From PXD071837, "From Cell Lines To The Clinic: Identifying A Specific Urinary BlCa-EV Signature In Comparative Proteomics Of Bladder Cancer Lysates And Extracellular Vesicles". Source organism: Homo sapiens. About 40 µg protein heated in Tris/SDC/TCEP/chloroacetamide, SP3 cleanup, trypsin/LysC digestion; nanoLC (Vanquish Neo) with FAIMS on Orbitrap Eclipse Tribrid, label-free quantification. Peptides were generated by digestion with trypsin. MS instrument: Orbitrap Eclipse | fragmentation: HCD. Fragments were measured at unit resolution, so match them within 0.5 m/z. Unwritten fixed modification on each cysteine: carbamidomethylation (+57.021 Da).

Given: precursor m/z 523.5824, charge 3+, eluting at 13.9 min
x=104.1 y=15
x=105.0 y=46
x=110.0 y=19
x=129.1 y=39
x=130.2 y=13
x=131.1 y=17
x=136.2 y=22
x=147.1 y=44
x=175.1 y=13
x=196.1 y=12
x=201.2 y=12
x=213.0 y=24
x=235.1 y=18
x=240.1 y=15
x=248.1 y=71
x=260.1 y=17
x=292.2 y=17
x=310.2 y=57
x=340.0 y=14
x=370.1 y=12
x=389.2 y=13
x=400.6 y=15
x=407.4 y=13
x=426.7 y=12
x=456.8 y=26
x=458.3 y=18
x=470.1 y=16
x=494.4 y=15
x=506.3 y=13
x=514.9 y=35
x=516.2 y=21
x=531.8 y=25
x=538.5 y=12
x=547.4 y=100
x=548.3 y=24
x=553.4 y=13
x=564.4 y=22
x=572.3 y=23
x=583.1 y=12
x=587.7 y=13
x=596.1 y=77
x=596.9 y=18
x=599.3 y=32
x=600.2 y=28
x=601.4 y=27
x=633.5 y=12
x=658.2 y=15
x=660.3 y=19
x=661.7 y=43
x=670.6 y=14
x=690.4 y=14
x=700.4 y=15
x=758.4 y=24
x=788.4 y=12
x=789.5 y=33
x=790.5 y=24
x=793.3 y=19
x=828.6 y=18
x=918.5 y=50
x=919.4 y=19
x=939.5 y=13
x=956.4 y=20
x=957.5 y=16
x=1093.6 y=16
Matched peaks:
y1 +K 147.1
y2 +I 260.1
y5 +PNQ 599.3
y6 +T 700.4
y7 +Q 828.6
y8 +Q 956.4
y9 +H 1093.6
y9++ 547.4
y10++ +P 596.1
y11++ +M 661.7
b2 +SC 248.1
y1-H2O 129.1
y3-H2O 370.1
immonium M 104.1
immonium H 110.0
Ranking:
1. SCMPHQQTPNQIK, 99%
Modifications: only the fixed ones; Error: +1.2 ppm; Cleavages seen: 9 of 12; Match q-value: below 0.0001; Organism: Homo sapiens; Observed mass: 1567.725 Da